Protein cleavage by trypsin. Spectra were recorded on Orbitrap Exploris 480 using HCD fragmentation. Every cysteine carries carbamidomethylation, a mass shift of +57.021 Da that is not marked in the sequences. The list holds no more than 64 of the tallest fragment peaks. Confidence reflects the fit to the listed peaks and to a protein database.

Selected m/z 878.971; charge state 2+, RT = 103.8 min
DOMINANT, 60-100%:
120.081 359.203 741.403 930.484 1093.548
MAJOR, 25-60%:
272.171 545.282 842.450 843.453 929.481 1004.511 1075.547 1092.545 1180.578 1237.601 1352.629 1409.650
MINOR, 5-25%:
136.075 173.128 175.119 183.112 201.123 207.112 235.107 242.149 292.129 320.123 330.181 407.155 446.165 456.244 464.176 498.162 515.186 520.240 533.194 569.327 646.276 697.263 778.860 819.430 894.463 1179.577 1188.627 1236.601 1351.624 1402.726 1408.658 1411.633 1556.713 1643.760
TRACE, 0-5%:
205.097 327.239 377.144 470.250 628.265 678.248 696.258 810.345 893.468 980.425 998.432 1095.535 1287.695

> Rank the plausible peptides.
ALGIDVLAGQSVVNTSGR
ID confidence: 90%
Lower-ranked matches: none in contention

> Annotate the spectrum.
175.119	y1
819.430	y8
1004.511	y10
1075.547	y11
1188.627	y12
1287.695	y13
1402.726	y14
843.453	y17 2+
242.149	b3
569.327	b6
929.481	y9-H2O
Probable second peptide in the scan: ISFGDGSYSTPVWSPR, charge 2, m/z 878.42; its peaks: b2 201.123, y2 272.171, y3 359.203, b5 520.240, y4 545.282, y6 741.403, y7 842.450, y9 1092.545, y10 1179.577, y11 1236.601, y12 1351.624